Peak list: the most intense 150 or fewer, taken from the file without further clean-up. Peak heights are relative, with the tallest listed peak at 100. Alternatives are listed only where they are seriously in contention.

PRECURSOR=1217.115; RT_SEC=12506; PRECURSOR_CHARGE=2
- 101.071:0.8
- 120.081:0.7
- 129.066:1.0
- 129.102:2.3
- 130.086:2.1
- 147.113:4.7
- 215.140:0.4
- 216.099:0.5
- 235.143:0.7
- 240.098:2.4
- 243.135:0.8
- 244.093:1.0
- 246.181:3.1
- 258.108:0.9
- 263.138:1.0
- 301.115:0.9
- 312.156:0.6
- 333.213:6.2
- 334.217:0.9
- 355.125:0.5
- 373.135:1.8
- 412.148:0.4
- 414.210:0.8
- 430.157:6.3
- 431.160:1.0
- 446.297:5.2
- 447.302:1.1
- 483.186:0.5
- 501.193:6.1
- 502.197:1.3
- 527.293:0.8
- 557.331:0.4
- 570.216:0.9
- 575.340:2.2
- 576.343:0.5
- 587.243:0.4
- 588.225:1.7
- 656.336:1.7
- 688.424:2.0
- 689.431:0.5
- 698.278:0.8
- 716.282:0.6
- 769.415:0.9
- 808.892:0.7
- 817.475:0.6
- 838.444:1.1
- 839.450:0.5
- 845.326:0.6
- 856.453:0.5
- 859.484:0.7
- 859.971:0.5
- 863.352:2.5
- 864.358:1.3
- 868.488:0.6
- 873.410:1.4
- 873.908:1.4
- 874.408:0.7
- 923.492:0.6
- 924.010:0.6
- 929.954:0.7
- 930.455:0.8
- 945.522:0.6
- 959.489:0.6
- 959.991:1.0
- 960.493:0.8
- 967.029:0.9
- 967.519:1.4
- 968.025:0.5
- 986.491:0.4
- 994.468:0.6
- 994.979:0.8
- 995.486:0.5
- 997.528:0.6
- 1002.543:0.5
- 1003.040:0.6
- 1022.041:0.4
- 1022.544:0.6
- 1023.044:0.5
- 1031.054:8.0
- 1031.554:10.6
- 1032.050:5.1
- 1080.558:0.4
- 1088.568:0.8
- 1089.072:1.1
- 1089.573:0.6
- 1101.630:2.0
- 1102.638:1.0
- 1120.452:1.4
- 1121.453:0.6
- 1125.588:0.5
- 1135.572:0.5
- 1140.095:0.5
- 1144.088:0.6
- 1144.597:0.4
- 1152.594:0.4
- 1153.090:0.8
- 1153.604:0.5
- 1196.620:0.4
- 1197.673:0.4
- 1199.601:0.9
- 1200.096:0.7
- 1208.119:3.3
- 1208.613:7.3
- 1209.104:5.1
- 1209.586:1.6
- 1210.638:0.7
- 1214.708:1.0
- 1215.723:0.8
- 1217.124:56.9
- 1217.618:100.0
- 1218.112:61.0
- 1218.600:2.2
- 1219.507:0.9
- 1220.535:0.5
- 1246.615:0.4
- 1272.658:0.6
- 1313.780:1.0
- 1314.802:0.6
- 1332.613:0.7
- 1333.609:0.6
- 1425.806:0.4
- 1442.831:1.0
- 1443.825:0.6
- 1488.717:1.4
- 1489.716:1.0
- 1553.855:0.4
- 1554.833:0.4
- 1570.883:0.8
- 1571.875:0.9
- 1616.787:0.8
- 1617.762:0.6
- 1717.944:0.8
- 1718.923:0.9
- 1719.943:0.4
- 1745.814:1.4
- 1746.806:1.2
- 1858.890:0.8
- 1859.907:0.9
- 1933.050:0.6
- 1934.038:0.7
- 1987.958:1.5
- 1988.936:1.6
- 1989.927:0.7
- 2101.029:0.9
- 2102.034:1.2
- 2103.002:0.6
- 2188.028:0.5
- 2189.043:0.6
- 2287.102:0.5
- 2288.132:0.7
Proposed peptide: [Acetyl]-SQDGASQFQEVIRQELELSVK (confidence 99%)
Modifications: acetylation on the N-terminus
Elemental formula: C104H169N29O38
Bond coverage: 20 of 20
Protein match: UTP--glucose-1-phosphate uridylyltransferase (UGP2, Q16851)
Protein positions: 13-33
Order not shown by the fragments: none
Matched peaks: [(147.113, "y1+ +K"), (246.181, "y2+ +V"), (333.213, "y3+ +S"), (446.297, "y4+ +L"), (575.340, "y5+ +E"), (688.424, "y6+ +L"), (817.475, "y7+ +E"), (945.522, "y8+ +Q"), (1101.630, "y9+ +R"), (1214.708, "y10+ +I"), (1313.780, "y11+ +V"), (1442.831, "y12+ +E"), (1570.883, "y13+ +Q"), (1717.944, "y14+ +F"), (859.484, "y14++"), (1933.050, "y16+ +SQ"), (967.029, "y16++"), (1002.543, "y17++ +A"), (1031.054, "y18++ +G"), (1088.568, "y19++ +D"), (1152.594, "y20++ +Q"), (258.108, "b2+ +[Acetyl]-SQ"), (373.135, "b3+ +D"), (430.157, "b4+ +G"), (501.193, "b5+ +A"), (588.225, "b6+ +S"), (716.282, "b7+ +Q"), (863.352, "b8+ +F"), (1120.452, "b10+ +QE"), (1219.507, "b11+ +V"), (1332.613, "b12+ +I"), (1488.717, "b13+ +R"), (1616.787, "b14+ +Q"), (808.892, "b14++"), (1745.814, "b15+ +E"), (873.410, "b15++"), (1858.890, "b16+ +L"), (929.954, "b16++"), (1987.958, "b17+ +E"), (994.468, "b17++"), (2101.029, "b18+ +L"), (2188.028, "b19+ +S"), (2287.102, "b20+ +V"), (129.102, "y1-H2O+"), (130.086, "y1-NH3+"), (557.331, "y5-H2O+"), (1197.673, "y10-NH3+"), (1425.806, "y12-NH3+"), (1553.855, "y13-NH3+"), (1022.041, "y18-H2O++"), (1022.544, "y18-NH3++"), (1144.088, "y20-NH3++"), (240.098, "b2-H2O+"), (355.125, "b3-H2O+"), (412.148, "b4-H2O+"), (483.186, "b5-H2O+"), (570.216, "b6-H2O+"), (698.278, "b7-H2O+"), (1208.119, "parent-H2O++"), (1208.613, "parent-NH3++"), (1217.124, "parent++"), (129.066, "internal GA"), (215.140, "internal EL-CO"), (216.099, "internal SQ"), (243.135, "internal EL"), (244.093, "internal QD"), (301.115, "internal QDG"), (414.210, "internal RQE"), (527.293, "internal IRQE"), (101.071, "Q immonium"), (120.081, "F immonium"), (334.217, "y3+ isotope"), (431.160, "b4+ isotope"), (447.302, "y4+ isotope"), (502.197, "b5+ isotope"), (576.343, "y5+ isotope"), (689.431, "y6+ isotope"), (864.358, "b8+ isotope"), (873.908, "b15++ isotope"), (874.408, "b15++ 2nd isotope"), (930.455, "b16++ isotope"), (994.979, "b17++ isotope"), (995.486, "b17++ 2nd isotope"), (1003.040, "y17++ isotope"), (1023.044, "y18-NH3++ isotope"), (1031.554, "y18++ isotope"), (1032.050, "y18++ 2nd isotope"), (1089.072, "y19++ isotope"), (1089.573, "y19++ 2nd isotope"), (1102.638, "y9+ isotope"), (1121.453, "b10+ isotope"), (1144.597, "y20-NH3++ isotope"), (1153.090, "y20++ isotope"), (1217.618, "parent++ isotope"), (1218.112, "parent++ 2nd isotope"), (1333.609, "b12+ isotope"), (1443.825, "y12+ isotope"), (1489.716, "b13+ isotope"), (1571.875, "y13+ isotope"), (1746.806, "b15+ isotope"), (1859.907, "b16+ isotope"), (1934.038, "y16+ isotope"), (2102.034, "b18+ isotope"), (2189.043, "b19+ isotope")]

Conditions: The sample analysed here came from Homo sapiens. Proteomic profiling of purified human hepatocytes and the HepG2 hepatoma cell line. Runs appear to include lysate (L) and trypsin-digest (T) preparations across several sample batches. Recorded for this sample: method: Q Exactive, LC-MS/MS. MS2 fragmentation method: HCD.